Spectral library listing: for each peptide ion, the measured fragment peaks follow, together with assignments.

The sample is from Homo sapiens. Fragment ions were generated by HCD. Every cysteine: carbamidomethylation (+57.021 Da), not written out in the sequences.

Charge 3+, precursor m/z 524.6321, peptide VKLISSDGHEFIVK
110.071 8 imm H
120.081 10 imm F
129.102 100 y1-18
130.086 13 y1-17
136.076 13
143.117 6
147.112 21 y1
157.133 3
173.128 6
175.119 12
182.080 6
183.149 11
185.128 3
185.164 6
187.107 4
187.143 10
199.180 32
201.122 3
211.143 6 b2-17
215.138 8
227.174 9
228.134 3
228.170 14 b2
246.180 9 y2
255.018 8
270.181 11
284.007 8
341.253 7 b3
344.912 9
415.230 7 y7(2+)
419.720 3
446.923 6
455.965 10
464.940 16
485.932 3
486.265 6
491.606 8 y13(3+)
491.941 9 y13(3+)+i
496.991 8
516.261 7 y9(2+)
559.776 23 y10(2+)
581.315 3
607.315 6 b11(2+)
607.810 7 y11-17(2+)
616.316 13 y11(2+)
616.817 13 y11(2+)+i
623.843 9
635.372 7 y5
637.351 7
672.865 22 y12(2+)
673.363 23 y12(2+)+i
673.854 9
682.347 8
704.237 6
736.908 3 y13(2+)
737.407 9
760.290 6
829.450 7 y7
833.279 15
873.370 10
934.331 9
972.435 6
1031.512 10 y9
1118.549 27 y10
Certainty: firm

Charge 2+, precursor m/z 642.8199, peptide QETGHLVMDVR
101.071 6 a1
110.071 16 imm H
120.081 3
127.086 1
129.066 3
129.102 3
135.122 3
145.097 3
155.081 1
167.081 3
175.118 10 y1
185.092 4
195.075 2
212.102 6
213.087 4
215.139 4
230.077 5
230.112 9 a2
238.159 13
240.097 6 b2-18
241.081 4 b2-17
257.160 3 y2-17
258.107 4 b2
266.150 1
274.187 100 y2
296.135 2 internal-TGH
300.201 5
315.165 1
341.144 2 b3-18
343.160 3
353.187 2
398.164 2 b4-18
409.218 3 internal-TGHL
424.224 2
435.237 1 y7(2+)
508.213 11
514.270 3 y9(2+)
520.252 7 y4
525.272 8
535.225 3 b5-18
536.209 15 b5-17
553.237 3 b5
596.280 1
619.323 18 y5
624.811 3
625.306 3
633.815 21 parent-18(2+)
634.309 24 parent-17(2+)
636.304 2
638.320 2 a6
649.292 10 b6-17
653.322 5
666.315 2 b6
732.406 18 y6
748.357 7 b7-17
754.374 7
869.467 7 y7
926.487 9 y8
976.414 1
993.439 10 b9-18
994.429 14 b9-17
1001.498 6
1011.447 3 b9
1027.531 12 y9
Certainty: firm

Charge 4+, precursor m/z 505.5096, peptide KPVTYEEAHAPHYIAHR
110.072 84 imm H
129.102 66
136.076 82 imm Y
147.113 18
169.134 60 internal-PV-28
175.119 39 y1
185.165 53
197.129 25 internal-PV
207.125 18
209.104 28 internal-AH
213.160 14
223.155 12
234.145 43
237.124 14
248.160 13
249.160 14
279.134 18
301.060 13
312.179 13 y2
330.184 14 y5(2+)
349.171 13
383.215 77 y3
388.192 30
398.714 17 y6(2+)
418.996 14
420.209 14
433.213 21
447.243 20 y7(2+)
464.958 25
482.758 21 y8(2+)
496.300 65 y4
501.256 14 parent-17(4+)
501.504 18 parent-17(4+)+i
501.755 15 parent-17(4+)+2i
521.261 17
551.289 21 y9(2+)
557.276 12
565.606 15 y14(3+)
567.279 15
586.809 20 y10(2+)
589.333 14 b5
612.306 13 b11(2+)
630.981 23 y16(3+)
638.311 17
650.307 31
651.324 31 y11(2+)
659.363 47 y5
666.837 15
680.837 31 b12(2+)
699.840 13
700.346 14
707.346 15
715.850 23 y12(2+)
716.351 25 y12(2+)+i
718.378 15 b6
767.353 19
796.420 13 y6
797.383 26 y13(2+)
847.904 65 y14(2+)
881.406 22
893.474 100 y7
918.463 14 b8
964.508 30 y8
1126.555 14 b10
Certainty: firm